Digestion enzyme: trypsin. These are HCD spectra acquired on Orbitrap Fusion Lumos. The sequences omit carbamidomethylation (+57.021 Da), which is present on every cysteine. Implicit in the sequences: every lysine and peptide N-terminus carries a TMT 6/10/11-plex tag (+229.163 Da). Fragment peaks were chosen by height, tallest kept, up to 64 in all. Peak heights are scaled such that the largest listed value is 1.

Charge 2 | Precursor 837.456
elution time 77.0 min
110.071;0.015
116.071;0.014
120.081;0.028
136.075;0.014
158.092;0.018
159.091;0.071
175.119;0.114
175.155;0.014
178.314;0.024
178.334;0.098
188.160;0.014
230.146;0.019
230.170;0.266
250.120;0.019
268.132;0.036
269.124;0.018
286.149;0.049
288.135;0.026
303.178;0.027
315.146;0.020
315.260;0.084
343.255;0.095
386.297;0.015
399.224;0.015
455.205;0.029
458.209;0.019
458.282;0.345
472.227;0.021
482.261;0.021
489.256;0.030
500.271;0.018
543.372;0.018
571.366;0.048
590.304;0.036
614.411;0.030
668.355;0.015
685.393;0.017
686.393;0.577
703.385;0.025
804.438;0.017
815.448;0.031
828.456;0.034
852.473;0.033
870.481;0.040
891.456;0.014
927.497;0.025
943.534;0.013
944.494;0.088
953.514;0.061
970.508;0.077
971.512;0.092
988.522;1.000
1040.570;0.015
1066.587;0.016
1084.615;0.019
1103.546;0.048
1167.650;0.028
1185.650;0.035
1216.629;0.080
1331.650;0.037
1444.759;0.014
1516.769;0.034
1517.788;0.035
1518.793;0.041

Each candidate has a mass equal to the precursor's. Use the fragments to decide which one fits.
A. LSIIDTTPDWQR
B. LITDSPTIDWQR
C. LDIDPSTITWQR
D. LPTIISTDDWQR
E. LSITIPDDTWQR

Choose C, LDIDPSTITWQR.

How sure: 99%
Marked peaks: 175.119 y1 | 303.178 y2 | 489.256 y3 | 590.304 y4 | 703.385 y5 | 804.438 y6 | 891.456 y7 | 988.522 y8 | 1103.546 y9 | 1216.629 y10 | 1331.650 y11 | 343.255 b1 | 458.282 b2 | 571.366 b3 | 686.393 b4 | 870.481 b6 | 971.512 b7 | 1084.615 b8 | 1185.650 b9 | 158.092 y1-NH3 | 286.149 y2-NH3 | 472.227 y3-NH3 | 970.508 y8-H2O | 852.473 b6-H2O | 953.514 b7-H2O | 1066.587 b8-H2O | 1167.650 b9-H2O | 315.260 a1 | 543.372 a3 | 943.534 a7 | 828.456 precursor-H2O++ | 288.135 internal-TW | 315.146 internal-WQ | 399.224 internal-PSTI | 500.271 internal-PSTIT | 159.091 imm. W | 230.170 cleaved tag